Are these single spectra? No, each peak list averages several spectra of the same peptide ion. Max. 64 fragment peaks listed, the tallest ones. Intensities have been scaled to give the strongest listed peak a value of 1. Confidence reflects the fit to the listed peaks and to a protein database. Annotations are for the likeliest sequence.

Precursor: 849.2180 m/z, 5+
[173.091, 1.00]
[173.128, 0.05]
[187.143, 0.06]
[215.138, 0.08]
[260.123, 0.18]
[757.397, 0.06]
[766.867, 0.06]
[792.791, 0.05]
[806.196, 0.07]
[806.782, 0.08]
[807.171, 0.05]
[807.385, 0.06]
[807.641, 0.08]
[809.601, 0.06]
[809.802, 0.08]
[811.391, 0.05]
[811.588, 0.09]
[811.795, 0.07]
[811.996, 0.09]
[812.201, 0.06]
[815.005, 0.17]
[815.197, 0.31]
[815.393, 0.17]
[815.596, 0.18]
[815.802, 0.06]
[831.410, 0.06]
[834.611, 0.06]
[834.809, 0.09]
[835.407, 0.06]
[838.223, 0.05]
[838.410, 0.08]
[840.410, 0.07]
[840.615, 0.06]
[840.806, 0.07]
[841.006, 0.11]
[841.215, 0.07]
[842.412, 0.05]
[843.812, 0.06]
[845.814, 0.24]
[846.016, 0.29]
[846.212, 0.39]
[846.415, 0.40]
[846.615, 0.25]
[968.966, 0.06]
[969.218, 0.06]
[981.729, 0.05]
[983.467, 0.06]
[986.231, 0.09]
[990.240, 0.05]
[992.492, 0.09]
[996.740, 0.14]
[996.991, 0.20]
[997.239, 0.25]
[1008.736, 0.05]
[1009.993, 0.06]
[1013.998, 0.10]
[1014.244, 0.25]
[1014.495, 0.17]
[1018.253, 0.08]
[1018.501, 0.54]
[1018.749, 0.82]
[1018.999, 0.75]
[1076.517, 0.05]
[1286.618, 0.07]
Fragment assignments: 173.091 [y2 +PG]; 260.123 [y3 +S]; 1009.993 [y18++]; 215.138 [b2 +LT]; 187.143 [a2]; 845.814 [precursor-NH3^5]; 846.016 [precursor-NH3^5 iso1]; 846.212 [precursor-NH3^5 iso2]; 846.415 [precursor-NH3^5 iso3]
Proposed peptide: LTVDKSRWQQGNVFSC[Carbamidomethyl]SVMHEALHNHYTQKSLSLSPG
ID confidence: 60%

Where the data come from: Fragmentation method: HCD.